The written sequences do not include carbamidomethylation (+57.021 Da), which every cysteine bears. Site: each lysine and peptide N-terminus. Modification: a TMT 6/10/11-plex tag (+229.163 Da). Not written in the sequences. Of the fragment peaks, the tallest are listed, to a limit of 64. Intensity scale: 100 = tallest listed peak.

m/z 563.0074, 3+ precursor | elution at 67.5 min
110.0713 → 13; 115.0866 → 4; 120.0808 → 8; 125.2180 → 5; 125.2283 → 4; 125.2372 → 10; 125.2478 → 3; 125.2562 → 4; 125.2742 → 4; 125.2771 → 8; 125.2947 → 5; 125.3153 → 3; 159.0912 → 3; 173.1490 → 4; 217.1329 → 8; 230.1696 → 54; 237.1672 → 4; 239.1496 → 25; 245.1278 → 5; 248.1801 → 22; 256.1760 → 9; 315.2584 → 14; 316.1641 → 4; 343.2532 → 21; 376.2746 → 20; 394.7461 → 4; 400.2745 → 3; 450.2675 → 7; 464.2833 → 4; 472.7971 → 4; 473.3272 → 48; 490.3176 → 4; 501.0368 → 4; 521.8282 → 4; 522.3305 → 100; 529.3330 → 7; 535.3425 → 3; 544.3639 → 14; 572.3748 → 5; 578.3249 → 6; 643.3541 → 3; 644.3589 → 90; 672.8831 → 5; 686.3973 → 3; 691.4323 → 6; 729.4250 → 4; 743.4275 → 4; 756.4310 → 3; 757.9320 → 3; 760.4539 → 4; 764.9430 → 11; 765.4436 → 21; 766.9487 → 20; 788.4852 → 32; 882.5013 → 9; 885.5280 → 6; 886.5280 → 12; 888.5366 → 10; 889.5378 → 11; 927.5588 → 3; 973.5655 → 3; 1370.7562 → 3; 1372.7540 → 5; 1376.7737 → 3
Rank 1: IWDVRPFAPK
Match probability: 0.99
Modifications: only the fixed ones
Formula: C76[13C]8H129N17[15N]2O17
Calculated mass: 1686.0023 Da
Mass error: -1.1 ppm
Matched intensity: 64%
Cleavages seen: 9 of 9
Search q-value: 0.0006
Protein match: Small nuclear ribonucleoprotein 40 (U5) (SNRNP40, A0A8C4ZCQ0)
Protein positions: 254-263
Species: Gadus morhua
Precursor neutral mass: 1686.000 Da
Marked peaks:
  120.0808 F immonium
  159.0912 W immonium
  217.1329 internal PF-CO
  230.1696 cleaved tag
  237.1672 y2^2
  245.1278 internal PF
  256.1760 internal VR
  315.2584 a1
  316.1641 internal PFA
  343.2532 b1
  376.2746 y1
  394.7461 y5^2
  450.2675 b5^2
  464.2833 y6-NH3^2
  472.7971 y6^2
  473.3272 y2
  522.3305 y7^2
  529.3330 b2
  544.3639 y3
  644.3589 b3
  672.8831 y9^2
  691.4323 y4
  743.4275 b4
  788.4852 y5
  882.5013 b5-NH3
  927.5588 y6-NH3

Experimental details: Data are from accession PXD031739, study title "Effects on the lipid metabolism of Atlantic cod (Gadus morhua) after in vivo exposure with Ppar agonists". The analysed material came from Gadus morhua. Conditions of this sample: material: liver. Proteins were cut into peptides with trypsin. Mass spectrometer Q Exactive, fragmentation HCD.